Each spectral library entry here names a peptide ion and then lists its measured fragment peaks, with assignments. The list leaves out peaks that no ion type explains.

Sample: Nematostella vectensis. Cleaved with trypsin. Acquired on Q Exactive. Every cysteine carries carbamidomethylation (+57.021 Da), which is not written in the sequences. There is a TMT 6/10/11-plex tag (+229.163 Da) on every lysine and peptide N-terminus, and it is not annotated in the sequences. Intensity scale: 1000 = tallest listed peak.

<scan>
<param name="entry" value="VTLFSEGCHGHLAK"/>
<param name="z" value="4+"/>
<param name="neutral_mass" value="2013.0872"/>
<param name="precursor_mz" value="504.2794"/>
<mz_array>102.055 110.071 120.081 133.043 167.092 189.086 195.087 217.081 230.170 251.150 301.243 329.238 355.117 376.275 402.291 412.138 412.274 430.285 447.312 515.374 525.358 543.369 560.396 662.443 690.437 697.454 754.475 759.458 777.468 891.534 1051.564 1108.585 1219.617 1237.627 1306.649 1324.659 1471.727</mz_array>
<intensity_array>89 305 1000 22 17 31 67 31 128 15 42 114 21 200 21 20 69 396 319 85 71 415 188 24 88 118 143 33 27 105 29 159 56 57 34 182 36</intensity_array>
<assignment>"imm(E)" "imm(H)" "imm(F)" "imm(C(cam))" "internal HG-CO" "internal SE-CO" "internal HG" "internal SE" "tag ion" "internal HL" "a1" "b1" "internal GCH" "y1" "a2" "internal GCHG" "b2-H2O" "b2" "y2" "a3" "b3-H2O" "b3" "y3" "a4" "b4" "y4" "y5" "b5-H2O" "b5" "y6" "y7" "y8" "y9-H2O" "y9" "y10-H2O" "y10" "y11"</assignment>
</scan>
Probability correct: 99%

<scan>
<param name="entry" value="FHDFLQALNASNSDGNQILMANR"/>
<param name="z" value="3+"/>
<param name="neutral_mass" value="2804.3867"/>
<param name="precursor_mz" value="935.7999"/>
<mz_array>101.071 120.080 157.133 158.092 172.107 175.118 185.128 186.086 200.102 202.081 228.133 230.169 242.149 257.652 272.134 289.160 299.170 313.185 343.171 360.197 377.237 474.212 486.299 491.237 508.770 514.295 587.293 604.320 629.321 717.404 748.395 776.389 845.460 861.478 871.459 889.473 959.508 989.536 999.504 999.526 1016.526 1017.531 1070.556 1088.567 1131.553 1173.653 1201.656 1218.581 1315.694 1332.625 1386.731 1402.630 1419.656 1490.693 1587.709 1604.735</mz_array>
<intensity_array>208 130 33 68 43 234 35 90 54 70 64 131 69 37 83 140 59 54 47 285 86 34 29 331 31 98 34 365 803 144 324 1000 81 232 44 731 41 147 37 36 313 947 52 927 127 33 126 124 52 112 127 48 150 71 53 60</intensity_array>
<assignment>"imm(Q)" "imm(F)" "internal AL-CO" "y1-NH3" "internal QA-CO" "y1" "internal AL" "internal NA" "internal QA" "internal SN" "internal LN" "tag ion" "internal LQ" "b2^2" "y2-NH3" "y2" "internal ALN" "internal LQA" "y3-NH3" "y3" "b1" "y4-NH3" "a2" "y4" "y9^2" "b2" "y5-NH3" "y5" "b3" "y6" "a4" "b4" "y7" "a5" "b5-H2O" "b5" "y8" "a6" "y9-NH3" "b6-H2O" "y9" "b6" "b7-H2O" "b7" "y10" "a8" "b8" "y11" "b9" "y12" "b10" "y13-NH3" "y13" "y14" "y15-NH3" "y15"</assignment>
</scan>
Probability correct: 99%

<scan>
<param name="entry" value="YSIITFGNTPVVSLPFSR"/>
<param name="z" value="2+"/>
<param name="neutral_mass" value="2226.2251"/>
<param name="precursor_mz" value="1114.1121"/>
<mz_array>112.087 169.133 175.118 197.128 230.169 245.126 296.195 365.237 393.231 452.268 462.253 480.263 489.242 506.270 565.352 575.335 593.346 619.353 678.435 706.381 706.431 789.467 805.450 807.477 926.550 936.537 954.546 1001.570 1011.566 1102.622 1125.608 1208.644 1216.663 1226.656 1273.683 1420.751 1521.799 1591.863 1634.881 1834.998 2053.095</mz_array>
<intensity_array>46 70 181 68 1000 59 36 224 405 110 63 643 165 293 245 100 603 56 60 73 359 73 53 212 43 65 70 187 65 50 78 46 48 175 193 111 208 45 131 49 52</intensity_array>
<assignment>"imm(R-NH3)" "internal PV-CO" "y1" "internal PV" "tag ion" "y2-NH3" "internal PVV" "a1" "b1" "a2" "b2-H2O" "b2" "y4-NH3" "y4" "a3" "b3-H2O" "b3" "y5" "a4" "y6" "b4" "b5-H2O" "y7" "b5" "a6" "b6-H2O" "b6" "y9" "b7" "y10" "b8" "b9-H2O" "y11" "b9" "y12" "y13" "y14" "b13-NH3" "y15" "y17" "b17"</assignment>
</scan>
Probability correct: 90%

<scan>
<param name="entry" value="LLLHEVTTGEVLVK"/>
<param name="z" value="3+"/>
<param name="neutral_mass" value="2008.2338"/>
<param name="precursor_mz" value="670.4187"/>
<mz_array>102.055 110.071 111.073 187.071 201.123 229.118 230.170 267.108 286.139 288.118 315.258 343.253 376.275 389.167 409.264 456.337 475.343 541.425 569.421 588.427 678.485 687.495 706.480 807.528 816.537 835.522 873.558 906.596 934.591 974.606 1017.627 1035.635 1075.653 1118.673 1136.689 1175.700 1193.706 1294.754 1304.734 1322.747 1421.821</mz_array>
<intensity_array>57 749 52 28 42 28 380 28 27 49 24 89 529 34 160 140 426 28 496 371 115 141 694 162 58 1000 129 89 264 81 242 73 83 27 39 113 64 49 26 124 24</intensity_array>
<assignment>"imm(E)" "imm(H)" "imm(H) M+1" "internal GE" "internal VT" "internal EV" "tag ion" "internal HE" "internal GEV" "internal TGE" "a1" "b1" "y1" "internal TTGE" "b5-H2O^2" "b2" "y2" "a3" "b3" "y3" "a4" "y4" "b4" "a5" "y5" "b5" "y6" "a6" "b6" "y7" "b7-H2O" "b7" "y8" "b8-H2O" "b8" "b9-H2O" "b9" "a10" "b10-H2O" "b10" "b11"</assignment>
</scan>
Probability correct: 99%

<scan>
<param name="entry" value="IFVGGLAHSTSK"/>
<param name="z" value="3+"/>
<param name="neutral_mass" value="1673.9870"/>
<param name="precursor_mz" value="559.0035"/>
<mz_array>110.071 120.080 181.107 207.087 209.102 225.097 230.169 315.258 343.252 376.274 463.305 546.343 564.352 589.387 633.372 646.408 651.384 675.435 703.430 770.432 788.442 788.515 816.513 859.477 887.551 996.615 1024.611 1086.603 1111.640</mz_array>
<intensity_array>1000 73 33 22 60 67 430 75 163 144 121 16 185 62 34 48 384 16 279 85 122 80 212 24 210 15 26 14 17</intensity_array>
<assignment>"imm(H)" "imm(F)" "internal AH-CO" "internal HS-H2O" "internal AH" "internal HS" "tag ion" "a1" "b1" "y1" "y2" "y3-H2O" "y3" "b3" "y4-H2O" "b4" "y4" "a5" "b5" "y5-H2O" "y5" "a6" "b6" "y6" "b7" "a8" "b8" "y9" "b9"</assignment>
</scan>
Probability correct: 99%